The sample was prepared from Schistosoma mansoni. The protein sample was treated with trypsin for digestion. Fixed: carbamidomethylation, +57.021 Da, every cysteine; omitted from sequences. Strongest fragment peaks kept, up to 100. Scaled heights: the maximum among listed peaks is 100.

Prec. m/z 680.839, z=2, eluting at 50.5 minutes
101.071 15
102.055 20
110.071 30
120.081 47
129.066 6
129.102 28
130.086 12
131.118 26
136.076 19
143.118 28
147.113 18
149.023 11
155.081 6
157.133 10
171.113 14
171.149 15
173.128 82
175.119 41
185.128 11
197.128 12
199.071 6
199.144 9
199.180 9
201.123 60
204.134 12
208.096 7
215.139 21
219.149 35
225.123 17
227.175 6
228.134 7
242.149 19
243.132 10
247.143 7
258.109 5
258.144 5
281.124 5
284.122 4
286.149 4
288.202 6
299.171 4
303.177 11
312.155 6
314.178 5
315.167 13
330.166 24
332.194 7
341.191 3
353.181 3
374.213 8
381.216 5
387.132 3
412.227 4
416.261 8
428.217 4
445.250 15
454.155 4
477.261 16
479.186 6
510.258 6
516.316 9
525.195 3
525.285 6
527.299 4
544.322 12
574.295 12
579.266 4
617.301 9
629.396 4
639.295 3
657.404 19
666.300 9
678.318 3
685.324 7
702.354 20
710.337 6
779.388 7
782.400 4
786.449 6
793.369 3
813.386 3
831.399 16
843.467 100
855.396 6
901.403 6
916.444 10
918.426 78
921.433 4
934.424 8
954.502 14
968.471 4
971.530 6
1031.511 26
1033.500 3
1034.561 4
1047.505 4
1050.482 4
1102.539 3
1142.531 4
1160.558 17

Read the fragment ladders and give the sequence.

The precursor m/z of 680.839 at charge 2+ translates to a neutral mass of 1359.663 Da.

Start at 19.018 (water plus a proton) and follow the y series from the C-terminus:
y1 175.119: +156.101 = R
y2 303.177: +128.058 = Q
y3 374.213: +71.036 = A
y4 445.250: +71.037 = A
y5 574.295: +129.045 = E
y6 702.354: +128.059 = Q
y7 831.399: +129.045 = E
y8 918.426: +87.027 = S
y9 1031.511: +113.085 = L/I
y10 1160.558: +129.047 = E
Spacing between the final y ion and MH+: 200.11 = a gap consistent with L/I + S, or T + V

Reading the b ions from the N-terminus, with a proton (1.007) as the start:
b2 201.123: +200.116 = a gap consistent with L/I + S, or T + V
b3 330.166: +129.043 = E

Result: [200.116 Da]ELSEQEAAQR, incomplete where a mass is shown. Each L may be isoleucine.

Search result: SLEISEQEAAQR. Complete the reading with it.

Gap 200.116 -> SL (200.116)
The whole peptide comes to 1359.663 Da, against 1359.663 measured.

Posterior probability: 0.99
Ions assigned: a2 173.13; y8 918.43; b2 201.12; y1 175.12; y9 1031.51; b3 330.17; E immonium 102.06; y6 702.35; y10 1160.56; y7 831.40; Q immonium 101.07; y4 445.25; y5 574.30; y2 303.18; y3 374.21; y6-NH3 685.32; y8-NH3 901.40; b3-H2O 312.16; y10-H2O 1142.53; y2-NH3 286.15; y7-H2O 813.39